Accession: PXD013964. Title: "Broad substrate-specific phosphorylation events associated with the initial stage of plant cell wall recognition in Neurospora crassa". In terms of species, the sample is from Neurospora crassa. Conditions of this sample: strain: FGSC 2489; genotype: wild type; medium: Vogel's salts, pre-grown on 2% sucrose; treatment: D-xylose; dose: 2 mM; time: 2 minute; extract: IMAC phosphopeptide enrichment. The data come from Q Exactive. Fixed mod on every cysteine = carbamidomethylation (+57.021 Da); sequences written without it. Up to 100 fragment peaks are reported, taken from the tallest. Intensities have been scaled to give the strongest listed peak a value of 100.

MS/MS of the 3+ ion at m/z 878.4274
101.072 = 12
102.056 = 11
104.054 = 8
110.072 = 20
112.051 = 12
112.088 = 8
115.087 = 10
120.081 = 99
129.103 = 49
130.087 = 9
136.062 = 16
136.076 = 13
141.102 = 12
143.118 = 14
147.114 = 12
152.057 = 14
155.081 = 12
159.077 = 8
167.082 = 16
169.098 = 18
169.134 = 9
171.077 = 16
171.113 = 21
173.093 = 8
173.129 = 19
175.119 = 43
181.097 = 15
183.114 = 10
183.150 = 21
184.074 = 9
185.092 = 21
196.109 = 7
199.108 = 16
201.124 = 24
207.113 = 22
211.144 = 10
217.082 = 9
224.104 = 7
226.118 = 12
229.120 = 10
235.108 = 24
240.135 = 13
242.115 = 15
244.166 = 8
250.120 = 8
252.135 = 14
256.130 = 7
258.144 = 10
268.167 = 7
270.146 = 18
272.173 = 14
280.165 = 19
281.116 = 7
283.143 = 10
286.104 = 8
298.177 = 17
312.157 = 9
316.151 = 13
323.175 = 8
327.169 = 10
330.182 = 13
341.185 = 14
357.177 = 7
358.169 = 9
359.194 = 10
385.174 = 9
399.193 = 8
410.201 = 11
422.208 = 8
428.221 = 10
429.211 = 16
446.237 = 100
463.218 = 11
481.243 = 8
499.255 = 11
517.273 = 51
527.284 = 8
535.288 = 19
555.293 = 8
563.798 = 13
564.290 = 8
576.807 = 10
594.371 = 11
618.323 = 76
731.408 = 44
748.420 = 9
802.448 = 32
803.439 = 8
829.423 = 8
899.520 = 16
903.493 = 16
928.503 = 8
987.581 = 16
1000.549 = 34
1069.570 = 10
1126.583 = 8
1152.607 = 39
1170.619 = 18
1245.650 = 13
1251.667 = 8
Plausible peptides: not identified
Neutral mass: 2632.260 Da